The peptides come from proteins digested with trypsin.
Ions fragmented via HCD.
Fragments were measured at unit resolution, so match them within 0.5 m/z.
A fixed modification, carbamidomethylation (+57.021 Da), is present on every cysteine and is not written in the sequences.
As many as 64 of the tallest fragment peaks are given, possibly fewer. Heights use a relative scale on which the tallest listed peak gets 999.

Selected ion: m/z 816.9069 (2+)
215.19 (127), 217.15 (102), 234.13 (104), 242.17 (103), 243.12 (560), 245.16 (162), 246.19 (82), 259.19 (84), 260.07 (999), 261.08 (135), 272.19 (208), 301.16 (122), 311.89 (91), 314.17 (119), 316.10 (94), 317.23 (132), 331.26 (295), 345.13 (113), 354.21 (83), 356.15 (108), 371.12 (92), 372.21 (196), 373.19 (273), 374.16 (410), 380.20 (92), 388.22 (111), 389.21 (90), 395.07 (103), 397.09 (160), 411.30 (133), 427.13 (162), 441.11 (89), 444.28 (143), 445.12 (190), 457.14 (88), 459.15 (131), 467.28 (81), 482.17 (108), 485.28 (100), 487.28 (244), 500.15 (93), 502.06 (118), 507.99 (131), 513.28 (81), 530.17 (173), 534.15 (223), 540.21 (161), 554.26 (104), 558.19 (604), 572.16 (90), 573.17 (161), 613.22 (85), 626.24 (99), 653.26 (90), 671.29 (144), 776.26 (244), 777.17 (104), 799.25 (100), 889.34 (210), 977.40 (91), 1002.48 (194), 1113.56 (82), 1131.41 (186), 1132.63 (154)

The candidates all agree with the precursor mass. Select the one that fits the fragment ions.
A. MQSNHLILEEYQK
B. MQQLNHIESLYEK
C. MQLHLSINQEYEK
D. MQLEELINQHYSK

D - MQLEELINQHYSK.

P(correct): 99%
Matched peaks: 234.13 y2; 397.09 y3; 534.15 y4; 776.26 y6; 889.34 y7; 445.12 y7++; 1002.48 y8; 1131.41 y9; 260.07 b2; 373.19 b3; 502.06 b4; 243.12 b2-NH3; 356.15 b3-NH3; 613.22 b5-H2O; 345.13 a3; 777.17 y6 13C